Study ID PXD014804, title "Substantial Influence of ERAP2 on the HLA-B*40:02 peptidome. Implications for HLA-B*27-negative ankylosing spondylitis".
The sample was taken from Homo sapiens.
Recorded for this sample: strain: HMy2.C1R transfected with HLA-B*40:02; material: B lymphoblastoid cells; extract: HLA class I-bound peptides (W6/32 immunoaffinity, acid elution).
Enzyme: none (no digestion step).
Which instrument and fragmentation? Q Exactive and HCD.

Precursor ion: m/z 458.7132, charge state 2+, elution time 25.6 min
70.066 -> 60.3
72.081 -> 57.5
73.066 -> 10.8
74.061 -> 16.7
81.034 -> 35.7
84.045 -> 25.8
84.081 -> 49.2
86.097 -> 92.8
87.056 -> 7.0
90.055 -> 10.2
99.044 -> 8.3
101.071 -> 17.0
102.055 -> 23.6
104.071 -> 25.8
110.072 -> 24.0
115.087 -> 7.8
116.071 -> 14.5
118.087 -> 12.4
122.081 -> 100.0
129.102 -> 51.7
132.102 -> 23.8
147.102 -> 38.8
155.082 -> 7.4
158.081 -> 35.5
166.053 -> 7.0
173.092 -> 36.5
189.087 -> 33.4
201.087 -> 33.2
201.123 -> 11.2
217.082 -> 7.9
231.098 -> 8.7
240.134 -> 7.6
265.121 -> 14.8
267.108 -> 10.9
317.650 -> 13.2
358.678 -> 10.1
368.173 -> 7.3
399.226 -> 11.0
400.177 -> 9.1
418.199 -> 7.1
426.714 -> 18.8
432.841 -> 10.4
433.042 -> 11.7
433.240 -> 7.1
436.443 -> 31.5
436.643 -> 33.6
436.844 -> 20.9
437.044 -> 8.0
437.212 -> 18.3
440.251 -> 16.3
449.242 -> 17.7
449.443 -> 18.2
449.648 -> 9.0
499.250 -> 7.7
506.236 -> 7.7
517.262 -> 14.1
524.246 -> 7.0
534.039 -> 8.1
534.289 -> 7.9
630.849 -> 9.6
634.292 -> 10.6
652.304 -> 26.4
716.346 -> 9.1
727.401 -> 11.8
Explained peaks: y(1) +V = 118.087; y(2) +M(ox) = 265.121; b(2) +HE = 267.108; b(4) +AV = 437.212; b(5) +S = 524.246; b(6) +Q = 652.304; b(7)++ +M(ox) = 400.177; y(2)-CH4SO = 201.123; b(5)-H2O = 506.236; b(6)-H2O = 634.292; b(6)-H2O++ = 317.650; p-CH4SO++ = 426.714; imm. V = 72.081; imm. E-H2O = 84.045; imm. Q = 101.071; imm. E = 102.055; imm. H = 110.072
Best match: HEAVSQM(ox)V (confident)
PTMs: oxidation on M7
Precursor mass error: -0.2 ppm
Explained intensity: 23%
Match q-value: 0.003
Protein's organism: Homo sapiens
Precursor neutral mass: 915.412 Da
Stretches of unproven order: H1-E2, A3-V4